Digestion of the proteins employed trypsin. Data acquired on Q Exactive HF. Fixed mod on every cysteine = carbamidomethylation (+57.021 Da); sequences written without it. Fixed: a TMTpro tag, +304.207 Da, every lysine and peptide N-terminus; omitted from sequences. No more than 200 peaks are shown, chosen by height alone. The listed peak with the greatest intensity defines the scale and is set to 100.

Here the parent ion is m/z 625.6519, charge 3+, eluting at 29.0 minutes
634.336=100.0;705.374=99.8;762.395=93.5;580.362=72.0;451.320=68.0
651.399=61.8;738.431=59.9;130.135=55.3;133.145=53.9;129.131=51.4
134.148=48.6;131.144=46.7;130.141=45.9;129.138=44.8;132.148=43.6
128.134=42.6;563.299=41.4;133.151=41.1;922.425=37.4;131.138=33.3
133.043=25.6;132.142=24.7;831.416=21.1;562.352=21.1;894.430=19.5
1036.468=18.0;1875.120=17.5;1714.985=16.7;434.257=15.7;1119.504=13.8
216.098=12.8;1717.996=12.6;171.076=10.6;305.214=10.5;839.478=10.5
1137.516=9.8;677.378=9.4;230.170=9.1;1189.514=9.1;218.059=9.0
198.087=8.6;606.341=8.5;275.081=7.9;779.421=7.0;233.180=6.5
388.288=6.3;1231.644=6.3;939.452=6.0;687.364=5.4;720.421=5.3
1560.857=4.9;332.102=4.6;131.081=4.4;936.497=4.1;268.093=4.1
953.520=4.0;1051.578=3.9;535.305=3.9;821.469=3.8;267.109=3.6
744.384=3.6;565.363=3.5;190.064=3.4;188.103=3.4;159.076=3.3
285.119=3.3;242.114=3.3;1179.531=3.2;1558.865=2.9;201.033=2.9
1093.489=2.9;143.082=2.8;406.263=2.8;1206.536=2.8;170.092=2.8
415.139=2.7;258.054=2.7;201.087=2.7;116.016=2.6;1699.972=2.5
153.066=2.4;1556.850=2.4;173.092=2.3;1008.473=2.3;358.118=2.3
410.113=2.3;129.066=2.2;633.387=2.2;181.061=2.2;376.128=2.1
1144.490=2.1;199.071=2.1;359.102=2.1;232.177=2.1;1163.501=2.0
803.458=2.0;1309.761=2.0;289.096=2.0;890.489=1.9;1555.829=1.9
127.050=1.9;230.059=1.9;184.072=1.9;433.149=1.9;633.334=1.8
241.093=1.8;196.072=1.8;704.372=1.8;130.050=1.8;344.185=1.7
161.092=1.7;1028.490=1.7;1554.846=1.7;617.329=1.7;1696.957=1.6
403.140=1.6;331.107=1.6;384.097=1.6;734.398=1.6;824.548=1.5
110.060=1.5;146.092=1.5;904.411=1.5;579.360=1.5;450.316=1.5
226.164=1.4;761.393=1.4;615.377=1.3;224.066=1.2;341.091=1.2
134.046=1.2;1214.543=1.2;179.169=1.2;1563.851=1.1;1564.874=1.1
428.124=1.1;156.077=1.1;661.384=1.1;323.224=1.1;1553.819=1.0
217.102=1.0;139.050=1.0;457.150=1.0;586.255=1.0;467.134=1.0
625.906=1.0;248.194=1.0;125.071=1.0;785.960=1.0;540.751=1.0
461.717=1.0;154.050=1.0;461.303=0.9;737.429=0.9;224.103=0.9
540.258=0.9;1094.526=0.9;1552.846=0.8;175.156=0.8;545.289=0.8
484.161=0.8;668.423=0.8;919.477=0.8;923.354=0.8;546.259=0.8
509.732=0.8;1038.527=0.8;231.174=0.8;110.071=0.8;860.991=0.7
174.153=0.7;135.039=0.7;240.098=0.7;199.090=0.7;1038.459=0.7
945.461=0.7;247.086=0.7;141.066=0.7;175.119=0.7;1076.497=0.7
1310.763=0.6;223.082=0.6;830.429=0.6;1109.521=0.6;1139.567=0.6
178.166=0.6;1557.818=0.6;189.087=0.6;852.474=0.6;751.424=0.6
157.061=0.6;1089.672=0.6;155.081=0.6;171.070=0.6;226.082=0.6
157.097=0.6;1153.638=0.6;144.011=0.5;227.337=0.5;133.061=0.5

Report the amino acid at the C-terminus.
Lysine, i.e. K.

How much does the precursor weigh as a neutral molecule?
By the relation M = (m/z − 1.00728) × 3, M is 1873.934 Da.

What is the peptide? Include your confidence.
* EEAAGCNTSAEK | 99%

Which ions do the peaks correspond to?
451.320 is y1+; 226.164 is y1++; 580.362 is y2+; 651.399 is y3+; 738.431 is y4+; 839.478 is y5+; 953.520 is y6+; 434.257 is b1+; 563.299 is b2+; 634.336 is b3+; 705.374 is b4+; 762.395 is b5+; 922.425 is b6+; 1036.468 is b7+; 1137.516 is b8+; 562.352 is y2-H2O+; 633.387 is y3-H2O+; 720.421 is y4-H2O+; 821.469 is y5-H2O+; 936.497 is y6-NH3+; 545.289 is b2-H2O+; 687.364 is b4-H2O+; 744.384 is b5-H2O+; 904.411 is b6-H2O+; 1119.504 is b8-H2O+; 1206.536 is b9-H2O+; 406.263 is a1+; 535.305 is a2+; 606.341 is a3+; 677.378 is a4+; 734.398 is a5+; 894.430 is a6+; 1008.473 is a7+; 1109.521 is a8+; 129.066 is int. AG; 131.081 is int. SA-CO; 141.066 is int. SA-H2O; 143.082 is int. AA; 159.076 is int. SA; 161.092 is int. TS-CO; 171.076 is int. TS-H2O; 173.092 is int. EA-CO; 188.103 is int. NT-CO; 189.087 is int. TS; 190.064 is int. GC-CO; 198.087 is int. NT-H2O; 201.087 is int. EA; 216.098 is int. NT; 218.059 is int. GC; 247.086 is int. CN-CO; 275.081 is int. CN; 289.096 is int. AGC; 332.102 is int. GCN; 358.118 is int. CNT-H2O; 376.128 is int. CNT; 403.140 is int. AGCN; 433.149 is int. GCNT; 133.043 is imm C(cam); 305.214 is tag ion; 128.134 is tag reporter; 129.131 is tag reporter; 129.138 is tag reporter; 130.135 is tag reporter; 130.141 is tag reporter; 131.138 is tag reporter; 131.144 is tag reporter; 132.142 is tag reporter; 132.148 is tag reporter; 133.145 is tag reporter; 133.151 is tag reporter; 134.148 is tag reporter; 199.090 is int. NT-H2O iso1; 217.102 is int. NT iso1

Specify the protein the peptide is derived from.
Microtubule-associated protein 1A (Map1a, P34926), residues 1970 to 1981; it is shared, with other genes numbering 1.

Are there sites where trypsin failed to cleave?
It has none.